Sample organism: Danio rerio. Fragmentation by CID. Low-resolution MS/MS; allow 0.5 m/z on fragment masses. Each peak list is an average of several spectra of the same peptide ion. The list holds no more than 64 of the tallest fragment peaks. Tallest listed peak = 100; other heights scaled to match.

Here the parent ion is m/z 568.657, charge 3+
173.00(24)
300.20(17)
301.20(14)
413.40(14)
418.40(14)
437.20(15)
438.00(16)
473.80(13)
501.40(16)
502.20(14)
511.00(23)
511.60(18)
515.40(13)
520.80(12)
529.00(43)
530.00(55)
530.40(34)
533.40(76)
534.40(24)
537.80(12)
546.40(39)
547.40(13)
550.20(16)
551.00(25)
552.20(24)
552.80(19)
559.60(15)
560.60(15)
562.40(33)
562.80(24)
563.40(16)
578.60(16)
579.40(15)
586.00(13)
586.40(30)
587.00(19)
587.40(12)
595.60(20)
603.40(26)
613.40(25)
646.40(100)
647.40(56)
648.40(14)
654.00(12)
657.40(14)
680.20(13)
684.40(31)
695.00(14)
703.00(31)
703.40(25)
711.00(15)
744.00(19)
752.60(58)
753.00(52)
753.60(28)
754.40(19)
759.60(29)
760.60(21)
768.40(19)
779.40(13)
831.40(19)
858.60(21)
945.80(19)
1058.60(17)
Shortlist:
  SLVLSIAFNLLDAEAK (0.99)
Modified residues: none | Chemical formula: C78H130N18O24 | Monoisotopic mass: 1702.9505 Da | Intensity explained: 46% | Cleavages seen: 11 of 15 | Order not fixed by the main ion series: S1-L2, S5-I6, A13-A15
Assigned peaks: 418.40 y4, 533.40 y5, 646.40 y6, 759.60 y7, 437.20 y8++, 511.00 y9++, 546.40 y10++, 703.00 y13++, 752.60 y14++, 300.20 b3, 413.40 b4, 613.40 b6, 684.40 b7, 831.40 b8, 1058.60 b10, 530.00 b10++, 586.40 b11++, 779.40 b15++, 562.80 precursor-H2O+++, 534.40 y5 isotope, 647.40 y6 isotope